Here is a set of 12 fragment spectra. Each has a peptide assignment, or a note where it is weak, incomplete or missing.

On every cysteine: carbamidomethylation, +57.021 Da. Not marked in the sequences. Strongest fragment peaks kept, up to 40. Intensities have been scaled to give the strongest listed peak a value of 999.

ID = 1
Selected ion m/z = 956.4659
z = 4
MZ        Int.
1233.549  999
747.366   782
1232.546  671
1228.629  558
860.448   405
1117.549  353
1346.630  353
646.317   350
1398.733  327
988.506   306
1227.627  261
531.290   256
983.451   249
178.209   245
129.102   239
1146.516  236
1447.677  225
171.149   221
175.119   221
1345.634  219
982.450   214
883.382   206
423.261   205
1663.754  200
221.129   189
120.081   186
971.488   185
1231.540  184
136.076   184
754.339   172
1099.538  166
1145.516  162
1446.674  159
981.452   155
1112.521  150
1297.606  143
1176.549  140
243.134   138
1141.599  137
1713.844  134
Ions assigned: no assignments
Ranked matches: no confident match

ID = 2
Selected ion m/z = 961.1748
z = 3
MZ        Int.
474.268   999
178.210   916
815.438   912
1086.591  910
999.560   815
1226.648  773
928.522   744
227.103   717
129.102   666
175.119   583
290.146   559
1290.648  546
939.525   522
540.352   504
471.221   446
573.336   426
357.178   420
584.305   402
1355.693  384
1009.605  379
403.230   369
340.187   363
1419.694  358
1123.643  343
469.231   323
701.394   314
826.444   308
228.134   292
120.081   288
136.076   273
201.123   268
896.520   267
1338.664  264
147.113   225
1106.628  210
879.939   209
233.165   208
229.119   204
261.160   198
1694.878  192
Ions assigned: no assignments
Ranked matches: no confident match

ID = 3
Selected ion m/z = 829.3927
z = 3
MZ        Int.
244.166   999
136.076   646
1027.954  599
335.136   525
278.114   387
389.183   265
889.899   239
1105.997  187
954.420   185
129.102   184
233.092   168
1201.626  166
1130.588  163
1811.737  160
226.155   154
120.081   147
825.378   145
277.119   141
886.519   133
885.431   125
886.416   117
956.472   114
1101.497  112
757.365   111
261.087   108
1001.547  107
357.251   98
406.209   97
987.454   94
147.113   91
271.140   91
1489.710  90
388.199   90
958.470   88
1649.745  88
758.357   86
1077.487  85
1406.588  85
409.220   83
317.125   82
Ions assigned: no assignments
Ranked matches: no confident match

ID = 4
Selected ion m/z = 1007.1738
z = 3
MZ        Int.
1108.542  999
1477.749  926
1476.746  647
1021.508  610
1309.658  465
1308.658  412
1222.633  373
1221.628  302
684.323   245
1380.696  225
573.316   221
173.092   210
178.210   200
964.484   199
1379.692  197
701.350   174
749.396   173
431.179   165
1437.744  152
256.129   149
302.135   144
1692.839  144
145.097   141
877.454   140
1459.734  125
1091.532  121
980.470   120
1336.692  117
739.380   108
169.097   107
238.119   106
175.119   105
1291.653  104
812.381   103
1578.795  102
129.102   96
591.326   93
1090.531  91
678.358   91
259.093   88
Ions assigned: no assignments
Ranked matches: not identified

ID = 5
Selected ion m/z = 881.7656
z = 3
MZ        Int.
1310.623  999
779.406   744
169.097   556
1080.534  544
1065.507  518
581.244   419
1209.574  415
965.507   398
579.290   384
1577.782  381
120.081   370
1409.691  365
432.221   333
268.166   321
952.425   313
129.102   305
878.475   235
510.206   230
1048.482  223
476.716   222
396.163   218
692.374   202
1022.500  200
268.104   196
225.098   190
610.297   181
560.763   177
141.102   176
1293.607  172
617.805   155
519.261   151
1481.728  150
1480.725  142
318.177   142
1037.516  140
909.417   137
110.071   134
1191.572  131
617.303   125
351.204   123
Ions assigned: no assignments
Ranked matches: not identified

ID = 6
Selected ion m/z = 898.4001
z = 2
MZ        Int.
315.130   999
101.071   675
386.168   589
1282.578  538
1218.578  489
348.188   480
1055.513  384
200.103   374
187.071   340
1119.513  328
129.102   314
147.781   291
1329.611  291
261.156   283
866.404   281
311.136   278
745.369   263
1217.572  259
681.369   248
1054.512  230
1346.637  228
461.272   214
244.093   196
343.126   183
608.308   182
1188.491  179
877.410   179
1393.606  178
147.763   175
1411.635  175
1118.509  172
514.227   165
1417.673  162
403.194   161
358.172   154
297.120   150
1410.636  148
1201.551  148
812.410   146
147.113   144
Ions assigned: 101.071 is imm(Q) | 129.102 is y(1)-H2O | 147.113 is y(1) | 187.071 is b(2) | 200.103 is internal-QA | 244.093 is internal-DQ | 261.156 is y(2) | 297.120 is b(3)-H2O | 315.130 is b(3) | 348.188 is y(3) | 358.172 is a(4) | 386.168 is b(4) | 461.272 is y(4) | 514.227 is b(5) | 608.308 is y(5) | 681.369 is y(6)-CH4SO | 745.369 is y(6) | 812.410 is y(7)-CH4SO | 866.404 is precursor-CH4SO++ | 1417.673 is y(12)-CH4SO
Ranked matches:
#1 ADQAQYN(+0.98)QMHM(+15.99)LSNK [45%]
#2 ADQAQYNQMHM(+15.99)LSNK with an M+1 precursor [25%]
#3 ADQAQYNQ(+0.98)MHM(+15.99)LSNK [15%]
The 1 Da shift has two readings: isotope or deamidation.

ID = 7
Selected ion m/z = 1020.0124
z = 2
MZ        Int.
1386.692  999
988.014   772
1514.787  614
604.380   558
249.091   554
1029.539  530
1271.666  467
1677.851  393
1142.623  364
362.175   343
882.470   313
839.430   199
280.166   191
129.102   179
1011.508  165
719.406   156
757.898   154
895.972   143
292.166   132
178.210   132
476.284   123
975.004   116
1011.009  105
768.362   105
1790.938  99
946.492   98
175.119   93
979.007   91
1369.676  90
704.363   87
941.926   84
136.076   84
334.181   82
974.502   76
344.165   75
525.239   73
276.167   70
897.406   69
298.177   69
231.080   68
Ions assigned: 136.076 is imm(Y) | 175.119 is y(1) | 231.080 is b(2)-H2O | 249.091 is b(2) | 276.167 is y(2) | 292.166 is internal-YK | 298.177 is b(3)-CH4SO | 334.181 is a(3) | 344.165 is b(3)-H2O | 362.175 is b(3) | 476.284 is y(4) | 525.239 is b(4) | 604.380 is y(5) | 704.363 is b(6)-CH4SO | 719.406 is y(6) | 757.898 is y(12)++ | 768.362 is b(6) | 839.430 is y(13)++ | 882.470 is y(7) | 895.972 is y(14)++ | 897.406 is b(7) | 946.492 is y(15)++ | 988.014 is precursor-CH4SO++ | 1011.009 is precursor-H2O++ | 1011.508 is precursor-NH3++ | 1029.539 is y(8) | 1142.623 is y(9) | 1271.666 is y(10) | 1369.676 is y(11)-NH3 | 1386.692 is y(11) | 1514.787 is y(12) | 1677.851 is y(13) | 1790.938 is y(14)
Ranked matches:
#1 M(+15.99)TLYKDELFYDKSITR [99%]

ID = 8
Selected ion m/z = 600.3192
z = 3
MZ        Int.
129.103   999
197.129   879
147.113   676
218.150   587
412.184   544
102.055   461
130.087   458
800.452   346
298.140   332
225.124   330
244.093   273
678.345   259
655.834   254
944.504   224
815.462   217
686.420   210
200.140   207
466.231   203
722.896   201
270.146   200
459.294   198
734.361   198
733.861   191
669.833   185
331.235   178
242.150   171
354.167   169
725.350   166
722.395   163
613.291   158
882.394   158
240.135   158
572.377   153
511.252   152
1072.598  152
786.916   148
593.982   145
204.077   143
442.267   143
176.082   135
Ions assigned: 102.055 is imm(E) | 129.103 is y(1)-H2O | 130.087 is y(1)-NH3 | 147.113 is y(1) | 197.129 is a(2) | 200.140 is y(2)-H2O | 218.150 is y(2) | 225.124 is b(2) | 242.150 is internal-IQ | 244.093 is internal-DQ | 331.235 is y(3) | 354.167 is b(3) | 442.267 is y(4)-NH3 | 459.294 is y(4) | 572.377 is y(5) | 593.982 is precursor-NH3+++ | 613.291 is b(10)++ | 669.833 is b(11)++ | 686.420 is y(6) | 722.395 is y(12)++ | 722.896 is y(12)++ isotope | 725.350 is b(6) | 733.861 is b(12)++ | 734.361 is b(12)++ isotope | 786.916 is y(13)++ | 815.462 is y(7) | 944.504 is y(8) | 1072.598 is y(9)
Ranked matches:
#1 (-18.01)-ELEDQKKEENIQIAK with an M+2 precursor [99%]

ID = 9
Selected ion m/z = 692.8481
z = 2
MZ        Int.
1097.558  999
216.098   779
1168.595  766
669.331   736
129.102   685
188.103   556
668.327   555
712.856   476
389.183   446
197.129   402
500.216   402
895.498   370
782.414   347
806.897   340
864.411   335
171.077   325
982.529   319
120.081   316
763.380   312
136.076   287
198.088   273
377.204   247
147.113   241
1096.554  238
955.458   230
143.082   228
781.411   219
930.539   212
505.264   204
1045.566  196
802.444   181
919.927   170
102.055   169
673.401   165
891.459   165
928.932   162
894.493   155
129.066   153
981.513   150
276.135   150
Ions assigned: no assignments
Ranked matches: unidentified

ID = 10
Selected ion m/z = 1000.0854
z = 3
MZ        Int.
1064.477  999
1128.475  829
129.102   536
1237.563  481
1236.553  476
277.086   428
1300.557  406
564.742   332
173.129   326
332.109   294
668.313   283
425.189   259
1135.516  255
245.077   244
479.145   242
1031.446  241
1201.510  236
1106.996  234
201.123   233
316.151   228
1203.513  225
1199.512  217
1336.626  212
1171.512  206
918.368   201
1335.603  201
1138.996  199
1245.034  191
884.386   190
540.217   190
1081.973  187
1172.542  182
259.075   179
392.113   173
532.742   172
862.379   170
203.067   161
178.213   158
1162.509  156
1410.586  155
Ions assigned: no assignments
Ranked matches: no peptide assigned

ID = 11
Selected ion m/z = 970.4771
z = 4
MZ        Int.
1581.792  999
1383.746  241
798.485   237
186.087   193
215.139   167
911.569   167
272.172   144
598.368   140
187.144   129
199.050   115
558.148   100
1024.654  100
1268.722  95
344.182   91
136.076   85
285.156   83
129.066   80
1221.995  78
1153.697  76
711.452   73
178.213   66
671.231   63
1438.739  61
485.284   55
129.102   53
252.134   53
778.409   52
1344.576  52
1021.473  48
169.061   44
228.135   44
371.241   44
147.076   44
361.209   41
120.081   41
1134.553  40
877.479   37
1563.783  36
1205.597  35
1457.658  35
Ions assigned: no assignments
Ranked matches: none found

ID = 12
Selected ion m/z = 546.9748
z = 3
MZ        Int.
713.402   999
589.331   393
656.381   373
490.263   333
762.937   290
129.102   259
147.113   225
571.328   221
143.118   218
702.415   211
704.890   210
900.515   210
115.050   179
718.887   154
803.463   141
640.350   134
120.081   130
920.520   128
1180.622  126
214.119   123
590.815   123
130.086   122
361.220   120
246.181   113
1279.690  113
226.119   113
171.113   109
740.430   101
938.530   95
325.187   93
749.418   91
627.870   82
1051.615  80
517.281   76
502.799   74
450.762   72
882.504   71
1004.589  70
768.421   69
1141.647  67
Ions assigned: 120.081 is imm(F) | 129.102 is y(1)-H2O | 130.086 is y(1)-NH3 | 143.118 is internal-GL-CO | 147.113 is y(1) | 171.113 is internal-GL | 214.119 is internal-VN | 246.181 is y(2) | 502.799 is y(9)++ | 571.328 is y(10)++ | 627.870 is y(11)++ | 656.381 is y(12)++ | 704.890 is y(13)-NH3++ | 713.402 is y(13)++ | 749.418 is y(7) | 762.937 is y(14)++ | 1004.589 is y(9) | 1141.647 is y(10)
Ranked matches:
#1 (+42.01)-AVNGLHVRPASTFVK with an M+1 precursor [99%]

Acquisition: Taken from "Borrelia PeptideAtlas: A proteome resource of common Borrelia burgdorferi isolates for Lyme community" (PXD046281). Organism(s): Borreliella burgdorferi.